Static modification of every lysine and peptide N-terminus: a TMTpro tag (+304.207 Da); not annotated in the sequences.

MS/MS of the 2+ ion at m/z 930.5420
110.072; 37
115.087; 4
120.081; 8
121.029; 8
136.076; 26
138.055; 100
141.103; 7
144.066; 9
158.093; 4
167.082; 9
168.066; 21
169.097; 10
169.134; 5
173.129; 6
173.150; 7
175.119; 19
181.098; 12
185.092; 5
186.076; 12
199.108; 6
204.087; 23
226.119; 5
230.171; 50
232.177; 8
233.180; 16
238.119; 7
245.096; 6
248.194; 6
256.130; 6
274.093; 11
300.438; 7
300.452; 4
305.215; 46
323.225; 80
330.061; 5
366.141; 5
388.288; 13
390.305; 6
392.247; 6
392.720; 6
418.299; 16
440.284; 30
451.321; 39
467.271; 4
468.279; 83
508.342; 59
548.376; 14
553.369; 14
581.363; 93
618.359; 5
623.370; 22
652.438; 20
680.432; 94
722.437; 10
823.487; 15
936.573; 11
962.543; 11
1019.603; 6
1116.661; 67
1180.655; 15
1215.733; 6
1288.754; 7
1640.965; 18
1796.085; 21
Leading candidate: YIVPM(+15.99)LTVDGK, 99%
PTMs: oxidation on M5
Theoretical neutral mass: 1859.0724 Da
Mass error: -1.6 ppm
Cleavages seen: 9 of 10
Protein: Aldo-keto reductase family 1 member A1 (AKR1A1, P14550)
Protein positions: 298-308
Protein's organism: Homo sapiens
Order taken from the database: P4-M5
Assignments: 451.321 (y1), 508.342 (y2), 623.370 (y3), 722.437 (y4), 823.487 (y5), 936.573 (y6), 1180.655 (y8), 468.279 (b1), 581.363 (b2), 680.432 (b3), 1116.661 (y8-CH4SO), 1215.733 (y9-CH4SO), 1019.603 (b6-H2O), 1288.754 (b9-CH4SO), 440.284 (a1), 553.369 (a2), 652.438 (a3), 245.096 (PM(+15.99) internal), 136.076 (Y immonium), 305.215 (cleaved tag)

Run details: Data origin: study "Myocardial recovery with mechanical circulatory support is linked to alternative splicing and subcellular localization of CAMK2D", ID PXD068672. The sample comes from Homo sapiens. Experimental condition: material: left ventricular myocardium. Peptides were generated by digestion with trypsin. The mass spectrometer used for acquisition was Q Exactive HF-X. Fragment m/z values are singly charged equivalents where a charge could be assigned, and as recorded otherwise.